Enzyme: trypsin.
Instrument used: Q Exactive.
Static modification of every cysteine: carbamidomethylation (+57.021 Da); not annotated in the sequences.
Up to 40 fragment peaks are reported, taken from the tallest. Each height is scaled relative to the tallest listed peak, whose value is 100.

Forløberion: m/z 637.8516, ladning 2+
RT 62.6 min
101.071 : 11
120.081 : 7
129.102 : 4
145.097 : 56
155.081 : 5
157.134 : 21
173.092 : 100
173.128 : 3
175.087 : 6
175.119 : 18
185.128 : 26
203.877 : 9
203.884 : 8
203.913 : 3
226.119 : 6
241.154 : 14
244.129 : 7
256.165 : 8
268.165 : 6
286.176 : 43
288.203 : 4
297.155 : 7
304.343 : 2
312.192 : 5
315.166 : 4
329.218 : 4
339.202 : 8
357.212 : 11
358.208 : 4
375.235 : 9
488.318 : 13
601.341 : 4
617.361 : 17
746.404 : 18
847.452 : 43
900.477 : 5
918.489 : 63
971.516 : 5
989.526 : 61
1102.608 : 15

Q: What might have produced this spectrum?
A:
1. TALAATEELSIR 99%

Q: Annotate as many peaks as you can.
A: b2 = 173.092, y8 = 918.489, y9 = 989.526, a2 = 145.097, b3 = 286.176, y7 = 847.452, internal AL = 185.128, internal AL-28 = 157.134, y6 = 746.404, y1 = 175.119, y5 = 617.361, y10 = 1102.608, y4 = 488.318, b4 = 357.212, y3 = 375.235, internal ALA = 256.165, b4-18 = 339.202, internal AAT = 244.129, internal AAT-18 = 226.119, b3-18 = 268.165, b2-18 = 155.081, y9-18 = 971.516, y3-17 = 358.208, a4 = 329.218, y2 = 288.203

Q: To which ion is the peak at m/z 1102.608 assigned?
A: The ion y10 accounts for m/z 1102.608: the last 10 residues (LAATEELSIR), charge 1+.

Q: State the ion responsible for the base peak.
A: The signal at m/z 173.092 is annotated b2: the first 2 residues (TA), charge 1+.